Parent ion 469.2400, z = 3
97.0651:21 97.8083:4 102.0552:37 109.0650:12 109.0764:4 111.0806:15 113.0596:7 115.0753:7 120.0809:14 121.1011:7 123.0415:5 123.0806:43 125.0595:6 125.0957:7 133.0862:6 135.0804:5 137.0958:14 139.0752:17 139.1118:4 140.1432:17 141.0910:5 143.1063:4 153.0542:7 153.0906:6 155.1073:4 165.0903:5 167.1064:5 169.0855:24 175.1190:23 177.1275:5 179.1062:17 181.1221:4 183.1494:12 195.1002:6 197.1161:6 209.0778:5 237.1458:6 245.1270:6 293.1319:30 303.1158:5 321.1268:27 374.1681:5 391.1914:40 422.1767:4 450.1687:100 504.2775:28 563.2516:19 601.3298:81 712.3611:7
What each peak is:
102.0552,immonium E
120.0809,immonium F
175.1190,y1
293.1319,a2
303.1158,b2-18
321.1268,b2
374.1681,y3-17
391.1914,y3
422.1767,a3
450.1687,b3
504.2775,y4
563.2516,b4
601.3298,y5
712.3611,y6-18
Proposed sequence: (+42.01)-FMELLEPLSER
How sure: probable
Modifications: acetylation on the N-terminus
Monoisotopic mass: 1404.6959 Da
Mass error: +1.6 ppm
Intensity explained: 56%
Bonds covered: 7 of 10
Protein match: Spectrin beta chain, non-erythrocytic 1 (Sptbn1, Q62261)
Location: 1467-1477

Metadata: The sample was obtained from Mus musculus. Experimental condition: material: whole brain lysate immunoprecipitate; treatment: anti-Gαo IP, GTPγS; dose: 100 µM nucleotide; extract: gel plug in-gel tryptic digest. The digest was prepared with trypsin. The instrument was Q Exactive Plus.